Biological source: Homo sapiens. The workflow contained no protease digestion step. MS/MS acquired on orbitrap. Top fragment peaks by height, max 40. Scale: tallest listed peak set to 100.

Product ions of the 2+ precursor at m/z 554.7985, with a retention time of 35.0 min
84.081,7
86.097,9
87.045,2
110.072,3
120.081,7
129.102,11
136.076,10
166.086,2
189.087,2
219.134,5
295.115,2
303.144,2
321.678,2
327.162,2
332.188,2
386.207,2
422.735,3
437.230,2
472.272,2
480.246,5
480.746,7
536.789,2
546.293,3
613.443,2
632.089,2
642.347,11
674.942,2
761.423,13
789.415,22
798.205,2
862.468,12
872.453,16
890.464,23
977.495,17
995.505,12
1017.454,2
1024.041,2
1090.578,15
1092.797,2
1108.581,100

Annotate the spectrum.
- 84.081: imm. K-17
- 86.097: imm. L/I
- 110.072: imm. H
- 120.081: imm. F
- 136.076: imm. Y
- 189.087: internal-TS
- 219.134: y2
- 303.144: b2-17
- 321.678: b5(2+)
- 386.207: b6-18(2+)
- 480.246: b8-18(2+)
- 642.347: b5
- 761.423: a6
- 789.415: b6
- 862.468: a7
- 872.453: b7-18
- 890.464: b7
- 977.495: b8

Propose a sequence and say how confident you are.
1. YRKGHFTSL, probability 0.99

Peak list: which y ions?
y2.

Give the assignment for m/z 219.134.
m/z 219.134 corresponds to y2, i.e. the last 2 residues (SL), charge 1+.

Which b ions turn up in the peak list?
b5, b6, b7 and b8.

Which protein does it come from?
Microtubule-actin cross-linking factor 1, isoforms 1/2/3/4/5 (MACF1, Q9UPN3), residues 527 to 535.